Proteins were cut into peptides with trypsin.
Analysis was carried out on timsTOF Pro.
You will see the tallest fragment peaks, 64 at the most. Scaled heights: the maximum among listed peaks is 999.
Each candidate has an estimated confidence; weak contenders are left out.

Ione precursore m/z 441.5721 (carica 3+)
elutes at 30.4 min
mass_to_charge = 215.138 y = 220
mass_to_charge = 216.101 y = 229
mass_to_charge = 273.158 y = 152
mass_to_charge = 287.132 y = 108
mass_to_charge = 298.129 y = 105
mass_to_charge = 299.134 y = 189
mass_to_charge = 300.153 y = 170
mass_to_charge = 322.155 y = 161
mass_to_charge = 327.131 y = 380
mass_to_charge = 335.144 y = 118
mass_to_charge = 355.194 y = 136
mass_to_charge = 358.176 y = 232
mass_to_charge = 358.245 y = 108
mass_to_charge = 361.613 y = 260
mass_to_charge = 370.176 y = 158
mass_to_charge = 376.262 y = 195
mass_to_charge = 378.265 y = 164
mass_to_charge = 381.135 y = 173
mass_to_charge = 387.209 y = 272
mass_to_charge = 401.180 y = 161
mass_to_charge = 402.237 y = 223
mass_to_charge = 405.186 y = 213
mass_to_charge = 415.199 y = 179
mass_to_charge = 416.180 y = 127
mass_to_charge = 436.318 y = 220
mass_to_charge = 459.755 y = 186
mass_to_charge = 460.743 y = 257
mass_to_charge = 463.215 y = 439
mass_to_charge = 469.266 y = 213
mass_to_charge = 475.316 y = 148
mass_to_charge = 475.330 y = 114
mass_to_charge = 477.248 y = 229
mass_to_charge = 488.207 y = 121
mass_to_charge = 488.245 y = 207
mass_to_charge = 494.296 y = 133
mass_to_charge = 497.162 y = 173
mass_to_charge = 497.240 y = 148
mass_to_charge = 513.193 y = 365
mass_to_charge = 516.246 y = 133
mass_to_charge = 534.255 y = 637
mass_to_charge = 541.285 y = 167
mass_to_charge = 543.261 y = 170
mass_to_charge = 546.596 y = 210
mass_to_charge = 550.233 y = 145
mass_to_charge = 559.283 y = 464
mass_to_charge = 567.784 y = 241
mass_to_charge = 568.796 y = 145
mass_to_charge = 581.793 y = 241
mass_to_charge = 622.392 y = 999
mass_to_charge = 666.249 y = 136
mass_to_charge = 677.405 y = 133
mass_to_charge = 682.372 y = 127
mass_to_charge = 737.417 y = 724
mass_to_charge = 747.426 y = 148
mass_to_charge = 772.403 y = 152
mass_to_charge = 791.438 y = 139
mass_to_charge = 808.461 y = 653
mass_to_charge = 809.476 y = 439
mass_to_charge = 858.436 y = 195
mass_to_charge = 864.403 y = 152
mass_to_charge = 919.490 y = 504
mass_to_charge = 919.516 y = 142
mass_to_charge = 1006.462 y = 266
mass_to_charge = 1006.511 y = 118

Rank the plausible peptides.
GLESQADFVTKK, 0.99

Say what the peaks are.
- 300.153: b3
- 358.245: y3-H2O
- 376.262: y3
- 416.180: int(ESQA)
- 459.755: y8-H2O^2
- 475.330: y4
- 497.240: b5-H2O
- 567.784: y10-H2O^2
- 622.392: y5
- 737.417: y6
- 791.438: y7-NH3
- 808.461: y7
- 919.490: y8-NH3
- 1006.511: y9-NH3

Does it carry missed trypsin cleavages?
1, C-terminal to K11.

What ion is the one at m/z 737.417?
m/z 737.417: y6, the last 6 residues (DFVTKK), charge 1+.